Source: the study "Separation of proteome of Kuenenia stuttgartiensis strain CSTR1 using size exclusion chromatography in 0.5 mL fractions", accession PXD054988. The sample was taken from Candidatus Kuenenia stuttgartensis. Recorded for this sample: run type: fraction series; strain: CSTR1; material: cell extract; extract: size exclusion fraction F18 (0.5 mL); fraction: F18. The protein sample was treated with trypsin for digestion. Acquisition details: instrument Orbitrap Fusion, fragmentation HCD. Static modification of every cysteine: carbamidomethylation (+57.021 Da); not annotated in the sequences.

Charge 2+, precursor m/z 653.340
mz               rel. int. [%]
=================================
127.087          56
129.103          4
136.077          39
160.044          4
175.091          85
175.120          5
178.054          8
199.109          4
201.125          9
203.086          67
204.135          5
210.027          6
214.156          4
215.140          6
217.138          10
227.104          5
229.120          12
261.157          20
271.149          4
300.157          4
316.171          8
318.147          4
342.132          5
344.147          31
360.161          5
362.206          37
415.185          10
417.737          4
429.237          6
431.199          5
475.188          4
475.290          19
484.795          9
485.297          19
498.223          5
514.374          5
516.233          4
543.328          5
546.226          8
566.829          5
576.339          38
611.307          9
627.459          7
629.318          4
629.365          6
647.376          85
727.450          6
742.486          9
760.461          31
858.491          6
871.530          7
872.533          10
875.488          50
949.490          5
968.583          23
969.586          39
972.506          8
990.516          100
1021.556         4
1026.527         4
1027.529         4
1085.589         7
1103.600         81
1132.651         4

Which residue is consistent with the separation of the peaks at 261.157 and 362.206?
Taking the difference yields 101.049, in agreement with threonine (T), residue mass 101.048.

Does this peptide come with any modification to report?
No reportable modification.

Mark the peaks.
{"y1-H2O": 129.103, "a2": 175.091, "internal-LD-CO": 201.125, "b2": 203.086, "y2": 204.135, "internal-TL": 215.140, "internal-LD": 229.120, "y3": 261.157, "internal-DIA": 300.157, "b3": 316.171, "internal-LDD": 344.147, "internal-MLD": 360.161, "y4": 362.206, "internal-DDIA": 415.185, "b4": 431.199, "internal-MLDD": 475.188, "y5": 475.290, "b5": 546.226, "y6": 576.339, "y7-H2O": 629.365, "y7": 647.376, "y8": 760.461, "y9": 875.488, "y10-H2O": 972.506, "y10": 990.516, "y11-H2O": 1085.589, "y11": 1103.600}

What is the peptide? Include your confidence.
1. AMLDDIATLTGGK (confidence 0.99)

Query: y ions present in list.
y2, y3, y4, y5, y6, y7, y8, y9, y10 and y11.

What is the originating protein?
Chaperonin GroEL (groEL_3, A0A2C9CFG1, Kuenenia stuttgartiensis), residues 286 to 298; number of other genes with the same peptide: 1.

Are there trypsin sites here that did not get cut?
None present.